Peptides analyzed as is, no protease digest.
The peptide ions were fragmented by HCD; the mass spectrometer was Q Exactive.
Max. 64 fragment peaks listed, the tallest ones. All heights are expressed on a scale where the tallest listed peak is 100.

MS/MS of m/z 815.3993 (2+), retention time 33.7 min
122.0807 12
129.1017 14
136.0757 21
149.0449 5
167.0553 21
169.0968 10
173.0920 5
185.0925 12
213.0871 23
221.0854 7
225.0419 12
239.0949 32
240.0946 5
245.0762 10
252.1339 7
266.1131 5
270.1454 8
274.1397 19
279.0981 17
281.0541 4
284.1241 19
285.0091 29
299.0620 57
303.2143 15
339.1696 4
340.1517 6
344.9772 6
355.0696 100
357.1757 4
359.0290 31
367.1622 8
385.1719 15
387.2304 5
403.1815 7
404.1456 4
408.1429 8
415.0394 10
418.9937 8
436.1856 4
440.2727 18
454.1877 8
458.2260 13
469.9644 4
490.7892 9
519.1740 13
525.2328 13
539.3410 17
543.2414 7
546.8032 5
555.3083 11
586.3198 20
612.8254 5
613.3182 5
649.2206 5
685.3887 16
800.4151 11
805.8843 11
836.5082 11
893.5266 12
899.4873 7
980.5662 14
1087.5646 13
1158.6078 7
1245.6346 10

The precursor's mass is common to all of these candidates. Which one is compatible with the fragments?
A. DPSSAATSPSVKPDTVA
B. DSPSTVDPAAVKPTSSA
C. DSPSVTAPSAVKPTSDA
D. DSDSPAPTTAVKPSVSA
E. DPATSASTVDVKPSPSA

E: DPATSASTVDVKPSPSA.

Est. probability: 99%
Explained peaks: [(185.0925, "a2"), (213.0871, "b2"), (252.1339, "int. PAT-H2O"), (266.1131, "b3-H2O"), (270.1454, "int. PAT"), (274.1397, "y3"), (284.1241, "b3"), (357.1757, "a4"), (367.1622, "b4-H2O"), (385.1719, "b4"), (403.1815, "int. STVD"), (458.2260, "y5"), (525.2328, "b6-H2O"), (543.2414, "b6"), (586.3198, "y6"), (685.3887, "y7"), (800.4151, "y8"), (899.4873, "y9"), (1087.5646, "y11"), (1158.6078, "y12"), (1245.6346, "y13")]